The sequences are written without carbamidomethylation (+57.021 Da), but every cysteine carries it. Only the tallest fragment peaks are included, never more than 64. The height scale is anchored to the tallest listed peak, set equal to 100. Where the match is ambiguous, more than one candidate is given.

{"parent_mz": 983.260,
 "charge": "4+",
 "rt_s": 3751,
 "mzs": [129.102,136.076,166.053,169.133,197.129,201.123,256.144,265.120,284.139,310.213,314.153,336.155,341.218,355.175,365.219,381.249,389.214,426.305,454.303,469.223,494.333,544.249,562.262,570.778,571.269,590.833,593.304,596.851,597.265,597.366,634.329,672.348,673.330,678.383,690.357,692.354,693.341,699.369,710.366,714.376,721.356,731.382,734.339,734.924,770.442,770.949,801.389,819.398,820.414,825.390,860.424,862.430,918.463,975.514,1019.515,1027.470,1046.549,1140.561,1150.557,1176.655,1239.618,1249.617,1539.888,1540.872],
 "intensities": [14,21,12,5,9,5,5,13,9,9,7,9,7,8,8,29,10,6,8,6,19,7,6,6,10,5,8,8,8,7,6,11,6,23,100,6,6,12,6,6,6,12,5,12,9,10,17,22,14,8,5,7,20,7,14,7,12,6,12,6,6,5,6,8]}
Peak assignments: 389.214: y4, 593.304: y6, 690.357: y7, 819.398: y8, 918.463: y9, 1019.515: y10, 1150.557: y11, 1249.617: y12, 129.102: y1-H2O, 673.330: y7-NH3, 801.389: y8-H2O, 365.219: b4-H2O, 1176.655: b12-H2O, 355.175: internal APW, 426.305: internal LAIK, 544.249: internal PGFGGQ, 571.269: internal PGTSVE, 710.366: internal PWANQI, 136.076: Imm-Y
Match: [+42.0106]-VGLAIKPGTSVEYLAPWANQIDMALVMTVEPGFGGQK (55%); VGLAIK[+42.0106]PGTSVEYLAPWANQIDMALVMTVEPGFGGQK (5%); something else (40%)
Too few site-determining ions to place the modification firmly.
Measured neutral mass: 3929.011 Da

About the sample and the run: The sample is from Homo sapiens. The enzyme used for digestion was trypsin. Tandem mass spectra were obtained by HCD.